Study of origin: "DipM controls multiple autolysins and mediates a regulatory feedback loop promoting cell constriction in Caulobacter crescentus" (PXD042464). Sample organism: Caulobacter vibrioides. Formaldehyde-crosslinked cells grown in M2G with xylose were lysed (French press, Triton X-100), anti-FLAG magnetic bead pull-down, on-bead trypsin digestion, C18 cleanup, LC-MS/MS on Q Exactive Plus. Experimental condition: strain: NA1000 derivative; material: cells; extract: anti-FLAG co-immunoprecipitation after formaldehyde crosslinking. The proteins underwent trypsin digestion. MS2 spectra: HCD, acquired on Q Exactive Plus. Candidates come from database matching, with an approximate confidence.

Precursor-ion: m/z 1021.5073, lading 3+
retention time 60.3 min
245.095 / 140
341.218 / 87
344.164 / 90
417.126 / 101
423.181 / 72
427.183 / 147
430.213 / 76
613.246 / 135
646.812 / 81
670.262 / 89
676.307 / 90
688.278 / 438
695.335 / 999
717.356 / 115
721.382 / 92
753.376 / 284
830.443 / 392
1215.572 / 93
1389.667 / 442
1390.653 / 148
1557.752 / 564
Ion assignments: {"646.812": "y11++", "1389.667": "y12 +P", "695.335": "y12++", "1557.752": "y14 +PA", "717.356": "b7", "830.443": "b8 +L", "753.376": "b14++", "245.095": "int PM[+15.9949]", "344.164": "int PM[+15.9949]V", "676.307": "int PM[+15.9949]VANF"}
Candidate sequences:
#1 KGMDTLALPM[+15.9949]VANFPAPPTEEASTAIW[+31.9898]R | 30%
#2 other | 70%